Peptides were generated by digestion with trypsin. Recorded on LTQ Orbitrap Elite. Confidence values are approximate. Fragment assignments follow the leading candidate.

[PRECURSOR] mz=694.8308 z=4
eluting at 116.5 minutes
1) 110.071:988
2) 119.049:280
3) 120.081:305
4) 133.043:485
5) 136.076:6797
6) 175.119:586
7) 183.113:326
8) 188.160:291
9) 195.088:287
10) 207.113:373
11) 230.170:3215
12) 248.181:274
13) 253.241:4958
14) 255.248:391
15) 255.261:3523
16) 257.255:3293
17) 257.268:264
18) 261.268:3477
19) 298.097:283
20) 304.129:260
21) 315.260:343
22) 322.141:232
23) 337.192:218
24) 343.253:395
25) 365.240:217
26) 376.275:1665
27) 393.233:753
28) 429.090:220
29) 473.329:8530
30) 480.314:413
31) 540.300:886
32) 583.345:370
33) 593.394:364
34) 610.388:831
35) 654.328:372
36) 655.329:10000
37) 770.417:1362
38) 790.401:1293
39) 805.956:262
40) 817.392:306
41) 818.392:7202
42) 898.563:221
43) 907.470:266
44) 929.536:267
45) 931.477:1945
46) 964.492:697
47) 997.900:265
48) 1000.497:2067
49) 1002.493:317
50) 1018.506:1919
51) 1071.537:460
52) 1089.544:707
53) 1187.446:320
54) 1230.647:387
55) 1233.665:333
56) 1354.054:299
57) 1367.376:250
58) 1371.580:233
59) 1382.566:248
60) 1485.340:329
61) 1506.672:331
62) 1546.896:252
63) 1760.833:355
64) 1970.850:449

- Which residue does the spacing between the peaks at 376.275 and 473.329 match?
  The separation is 97.054, consistent with proline (P) at residue mass 97.053.

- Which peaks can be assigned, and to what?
  376.275,y1 +K[+229.1629]
473.329,y2 +P
610.388,y3 +H
770.417,y4 +C[+57.0215]
907.470,y5 +H
964.492,y6 +G
393.233,b1 +[+229.1629]-Y
540.300,b2 +F
655.329,b3 +D
818.392,b4 +Y
931.477,b5 +L
1018.506,b6 +S
1089.544,b7 +A
1000.497,b6-H2O
1071.537,b7-H2O
365.240,a1
790.401,a4
195.088,internal GH
298.097,internal HC[+57.0215]
304.129,internal SAY-H2O
322.141,internal SAY
110.071,Imm-H
120.081,Imm-F
133.043,Imm-C(cam)
136.076,Imm-Y
230.170,intact tag

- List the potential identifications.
  [+229.1629]-YFDYLSAYSAC[+57.0215]NQGHC[+57.0215]HPK[+229.1629] (confidence 99%)

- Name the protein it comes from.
  Ornithine aminotransferase (MGAL_10B065576, A0A8B6GMH2), residues 72 to 90 (not unique: other genes encoding it, 2).

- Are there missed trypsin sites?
  None present.